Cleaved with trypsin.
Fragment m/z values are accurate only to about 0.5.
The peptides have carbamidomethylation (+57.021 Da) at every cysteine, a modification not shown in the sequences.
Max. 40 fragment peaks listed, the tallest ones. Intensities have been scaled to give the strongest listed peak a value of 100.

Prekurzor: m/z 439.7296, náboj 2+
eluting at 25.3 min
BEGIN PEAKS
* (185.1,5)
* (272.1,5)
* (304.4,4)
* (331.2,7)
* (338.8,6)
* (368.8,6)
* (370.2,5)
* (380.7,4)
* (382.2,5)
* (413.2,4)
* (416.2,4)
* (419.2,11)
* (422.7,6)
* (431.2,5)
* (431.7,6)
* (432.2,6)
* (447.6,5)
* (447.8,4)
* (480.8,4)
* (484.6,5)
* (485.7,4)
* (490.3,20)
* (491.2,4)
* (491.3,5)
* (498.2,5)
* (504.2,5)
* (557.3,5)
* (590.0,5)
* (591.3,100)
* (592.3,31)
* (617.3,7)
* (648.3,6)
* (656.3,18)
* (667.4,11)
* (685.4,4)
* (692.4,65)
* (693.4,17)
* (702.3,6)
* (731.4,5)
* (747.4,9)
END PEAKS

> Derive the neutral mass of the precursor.
877.445 Da, which is the difference m/z − 1.00728 multiplied by 2.

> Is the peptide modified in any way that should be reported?
The answer is no.

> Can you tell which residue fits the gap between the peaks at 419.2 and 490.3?
The gap equals 71.1 and corresponds to alanine (A), which has a residue mass of 71.0.

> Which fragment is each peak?
591.3,y5
692.4,y6
592.3,y5 isotope
490.3,y4
693.4,y6 isotope
419.2,y3
432.2,a4
491.2,y4 isotope

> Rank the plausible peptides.
WTTAMLR
Posterior probability: 0.99

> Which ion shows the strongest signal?
Ion y5 is the peak at m/z 591.3: the last 5 residues (TAMLR), charge 1+.

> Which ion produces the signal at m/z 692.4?
The m/z 692.4 peak is y6, meaning the last 6 residues (TTAMLR), charge 1+.